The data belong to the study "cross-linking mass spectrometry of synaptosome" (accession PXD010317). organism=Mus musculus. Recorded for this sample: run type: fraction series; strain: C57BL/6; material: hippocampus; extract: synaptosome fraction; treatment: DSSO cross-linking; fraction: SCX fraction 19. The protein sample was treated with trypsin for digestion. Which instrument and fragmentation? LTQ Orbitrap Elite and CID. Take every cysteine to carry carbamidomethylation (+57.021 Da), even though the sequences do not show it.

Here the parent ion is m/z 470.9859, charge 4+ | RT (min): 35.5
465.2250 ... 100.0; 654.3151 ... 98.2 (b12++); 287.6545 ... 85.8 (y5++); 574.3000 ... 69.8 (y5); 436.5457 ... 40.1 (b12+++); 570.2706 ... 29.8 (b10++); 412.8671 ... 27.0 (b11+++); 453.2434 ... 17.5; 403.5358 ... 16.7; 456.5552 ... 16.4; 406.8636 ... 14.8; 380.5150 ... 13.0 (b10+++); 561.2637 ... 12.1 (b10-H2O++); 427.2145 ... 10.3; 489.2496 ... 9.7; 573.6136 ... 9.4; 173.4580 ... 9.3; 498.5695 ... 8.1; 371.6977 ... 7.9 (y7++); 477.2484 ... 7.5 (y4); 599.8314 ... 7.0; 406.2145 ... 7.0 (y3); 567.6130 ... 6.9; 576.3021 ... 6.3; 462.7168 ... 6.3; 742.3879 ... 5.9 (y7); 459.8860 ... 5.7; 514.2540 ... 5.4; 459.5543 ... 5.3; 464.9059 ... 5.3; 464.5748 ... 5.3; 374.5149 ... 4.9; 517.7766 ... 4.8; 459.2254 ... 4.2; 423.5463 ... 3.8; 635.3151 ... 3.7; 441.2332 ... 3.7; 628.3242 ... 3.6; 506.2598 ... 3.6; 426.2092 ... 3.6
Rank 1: HEARPHPQAS[Formyl]PAPAMQK
Probability: 20%
Also possible: [Formyl]-HEARPHPQASPAPAMQK (confidence 15%); none of these (confidence 65%)
Neutral mass: 1879.914 Da